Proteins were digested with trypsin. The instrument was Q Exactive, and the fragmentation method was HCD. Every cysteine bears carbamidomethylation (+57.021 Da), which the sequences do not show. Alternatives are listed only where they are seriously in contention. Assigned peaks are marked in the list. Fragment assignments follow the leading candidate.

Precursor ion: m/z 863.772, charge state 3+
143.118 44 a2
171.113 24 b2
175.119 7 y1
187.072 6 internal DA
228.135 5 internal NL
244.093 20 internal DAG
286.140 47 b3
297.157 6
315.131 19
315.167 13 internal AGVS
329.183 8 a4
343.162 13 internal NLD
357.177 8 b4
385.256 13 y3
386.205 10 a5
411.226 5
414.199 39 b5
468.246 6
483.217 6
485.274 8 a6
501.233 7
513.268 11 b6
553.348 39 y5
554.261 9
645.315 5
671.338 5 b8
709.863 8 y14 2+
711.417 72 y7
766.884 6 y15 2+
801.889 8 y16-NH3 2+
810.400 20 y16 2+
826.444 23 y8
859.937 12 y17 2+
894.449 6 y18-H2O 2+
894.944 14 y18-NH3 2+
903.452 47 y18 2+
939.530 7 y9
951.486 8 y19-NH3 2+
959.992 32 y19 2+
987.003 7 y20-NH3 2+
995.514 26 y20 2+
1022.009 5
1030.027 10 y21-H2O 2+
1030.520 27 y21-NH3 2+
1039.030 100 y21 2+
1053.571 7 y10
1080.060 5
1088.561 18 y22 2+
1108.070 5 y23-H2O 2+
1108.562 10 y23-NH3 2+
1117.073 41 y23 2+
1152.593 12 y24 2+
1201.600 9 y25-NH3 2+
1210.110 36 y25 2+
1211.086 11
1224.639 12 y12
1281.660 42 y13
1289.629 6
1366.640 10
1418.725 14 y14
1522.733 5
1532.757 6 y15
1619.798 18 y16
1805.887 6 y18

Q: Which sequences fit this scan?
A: AVDAGVSAISVSNHGGNNLDGTPAPIR (99%)

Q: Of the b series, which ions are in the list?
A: b2, b3, b4, b5, b6 and b8.

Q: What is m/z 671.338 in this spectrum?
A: It is b8 at m/z 671.338: the first 8 residues (AVDAGVSA), charge 1+.

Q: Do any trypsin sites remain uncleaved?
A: None.

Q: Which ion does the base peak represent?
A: At m/z 1039.030 the ion is y21 2+, which denotes the last 21 residues (SAISVSNHGGNNLDGTPAPIR), charge 2+.